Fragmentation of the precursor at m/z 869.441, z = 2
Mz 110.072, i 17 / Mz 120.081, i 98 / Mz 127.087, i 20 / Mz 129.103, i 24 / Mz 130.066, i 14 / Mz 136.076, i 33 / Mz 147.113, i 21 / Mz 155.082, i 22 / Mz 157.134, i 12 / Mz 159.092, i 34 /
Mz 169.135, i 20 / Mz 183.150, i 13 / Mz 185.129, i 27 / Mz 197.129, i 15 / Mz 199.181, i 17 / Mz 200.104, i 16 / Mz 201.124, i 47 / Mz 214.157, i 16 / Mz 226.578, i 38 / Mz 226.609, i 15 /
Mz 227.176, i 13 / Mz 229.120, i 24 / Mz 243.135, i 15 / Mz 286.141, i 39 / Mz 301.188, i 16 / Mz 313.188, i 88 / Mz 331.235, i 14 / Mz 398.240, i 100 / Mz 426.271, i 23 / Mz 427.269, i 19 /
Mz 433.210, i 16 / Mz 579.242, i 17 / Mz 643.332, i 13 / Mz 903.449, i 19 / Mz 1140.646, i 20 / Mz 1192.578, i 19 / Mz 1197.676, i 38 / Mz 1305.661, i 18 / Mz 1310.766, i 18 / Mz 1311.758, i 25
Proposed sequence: DIGFIEEETEMILAK
Probability: 90%
PTMs: none
Molecular formula: C77H124N16O27S
Monoisotopic mass: 1736.8543 Da
Bonds covered: 6 of 14
From protein: Transcription termination factor MTERF8, chloroplastic (MTERF8, Q9FK23)
Protein's organism: Arabidopsis thaliana
Neutral mass: 1736.867 Da
Order not fixed by the main ion series: D1-I2, E6-I12, L13-A14
Annotated peaks:
120.081  imm(F)
129.103  y1-H2O+
147.113  y1+
201.124  a2+
229.120  b2+
286.141  b3+
331.235  y3+
433.210  b4+
1192.578  y10+
1305.661  y11+

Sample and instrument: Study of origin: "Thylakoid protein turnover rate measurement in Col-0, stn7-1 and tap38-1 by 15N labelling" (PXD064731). The material is from Arabidopsis thaliana. Thylakoid proteins reduced (TCEP), alkylated (iodoacetamide), trypsin in-solution digest, C18 desalting; nano-LC (Ultimate 3000, PepMap C18) on Orbitrap Exploris 240 with a long acetonitrile gradient; 15N metabolic labelling for turnover. Sample details: strain: Col-0; genotype: wild type; treatment: 15N metabolic labelling. Cleaved with trypsin. MS/MS on Orbitrap Exploris 240, fragmentation by HCD.